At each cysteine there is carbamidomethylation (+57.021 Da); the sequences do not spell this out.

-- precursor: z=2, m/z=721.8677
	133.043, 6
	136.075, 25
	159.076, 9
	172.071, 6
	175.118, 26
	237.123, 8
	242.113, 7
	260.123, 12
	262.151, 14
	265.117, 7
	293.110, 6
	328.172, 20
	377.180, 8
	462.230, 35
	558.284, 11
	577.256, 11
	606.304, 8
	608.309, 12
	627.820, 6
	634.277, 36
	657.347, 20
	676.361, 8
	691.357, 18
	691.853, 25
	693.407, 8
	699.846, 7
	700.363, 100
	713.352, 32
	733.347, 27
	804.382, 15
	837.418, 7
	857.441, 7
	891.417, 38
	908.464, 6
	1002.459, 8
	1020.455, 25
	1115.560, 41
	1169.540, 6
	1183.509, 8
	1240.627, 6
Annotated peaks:
1115.560 → y10
713.352 → p-NH3(2+)
175.118 → y1
328.172 → b2
558.284 → y10(2+)
606.304 → y5
172.071 → b1
133.043 → imm(C(cam))
908.464 → b8
1169.540 → b10
627.820 → y11-NH3(2+)
Best hit: [+43.0058]-QRPGQQVATCVR [90%]
Mods: carbamylation on the N-terminus; Matched intensity: 25%; Backbone bonds with an ion: 6 of 11; Protein's organism: Homo sapiens

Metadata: Sample from Homo sapiens. Conditions of this sample: strain: OSU-CLL; material: cells; treatment: alkyne-tagged analog 19; time: 2 h; extract: click-chemistry biotin azide streptavidin pull-down, tryptic digest. For digestion, trypsin was used. Instrument used: Orbitrap Fusion Lumos. Fragmentation used: HCD.